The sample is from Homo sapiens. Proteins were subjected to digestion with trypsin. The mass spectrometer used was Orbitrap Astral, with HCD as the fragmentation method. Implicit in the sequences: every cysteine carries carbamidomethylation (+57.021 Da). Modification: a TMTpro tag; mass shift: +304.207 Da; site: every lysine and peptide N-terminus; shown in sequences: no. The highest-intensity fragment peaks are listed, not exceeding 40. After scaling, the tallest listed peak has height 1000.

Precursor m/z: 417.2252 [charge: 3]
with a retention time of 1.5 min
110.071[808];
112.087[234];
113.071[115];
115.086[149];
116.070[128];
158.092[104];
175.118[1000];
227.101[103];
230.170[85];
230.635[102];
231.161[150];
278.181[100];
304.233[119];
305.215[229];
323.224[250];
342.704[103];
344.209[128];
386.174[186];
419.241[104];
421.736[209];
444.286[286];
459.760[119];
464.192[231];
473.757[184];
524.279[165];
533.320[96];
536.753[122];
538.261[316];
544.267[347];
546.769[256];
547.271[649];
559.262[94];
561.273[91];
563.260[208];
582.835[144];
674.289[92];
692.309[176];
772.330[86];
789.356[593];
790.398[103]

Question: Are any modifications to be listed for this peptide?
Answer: Modifications to report: none.

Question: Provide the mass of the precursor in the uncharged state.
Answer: 1248.654 Da, i.e. (m/z − 1.00728) × 3.

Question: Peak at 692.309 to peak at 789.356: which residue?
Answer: Here the gap is 97.047, a match for proline (P) with its residue mass of 97.053.

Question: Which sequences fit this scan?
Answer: RPEVCER (0.99)

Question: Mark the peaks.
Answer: y1 at 175.118; y3 at 464.192; y4 at 563.260; y5 at 692.309; y6 at 789.356; b1²⁺ at 231.161; b3²⁺ at 344.209; b5²⁺ at 473.757; y1-NH3 at 158.092; y5-H2O at 674.289; y6-NH3 at 772.330; y6-H2O²⁺ at 386.174; imm. R-NH3 at 112.087; cleaved tag at 305.215